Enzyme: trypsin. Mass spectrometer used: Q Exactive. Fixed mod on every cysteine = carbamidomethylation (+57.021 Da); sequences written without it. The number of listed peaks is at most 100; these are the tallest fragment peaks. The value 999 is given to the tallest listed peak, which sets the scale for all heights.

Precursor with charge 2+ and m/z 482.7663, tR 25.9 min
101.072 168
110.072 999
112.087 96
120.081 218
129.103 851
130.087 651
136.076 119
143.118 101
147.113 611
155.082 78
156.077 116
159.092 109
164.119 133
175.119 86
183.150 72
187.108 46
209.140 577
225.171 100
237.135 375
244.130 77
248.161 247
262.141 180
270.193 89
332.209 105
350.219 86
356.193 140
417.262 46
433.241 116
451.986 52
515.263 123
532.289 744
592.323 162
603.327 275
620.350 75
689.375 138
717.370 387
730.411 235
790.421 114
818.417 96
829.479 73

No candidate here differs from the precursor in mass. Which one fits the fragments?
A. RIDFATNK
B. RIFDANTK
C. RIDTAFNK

B

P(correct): 99%
Fragment ions: 129.103 is y1-H2O | 532.289 is b4 | 130.087 is y1-NH3 | 147.113 is y1 | 717.370 is b6 | 603.327 is b5 | 248.161 is y2 | 120.081 is immonium F | 689.375 is a6 | 515.263 is b4-NH3 | 433.241 is y4 | 790.421 is a7 | 112.087 is immonium R-NH3 | 818.417 is b7 | 270.193 is b2 | 417.262 is b3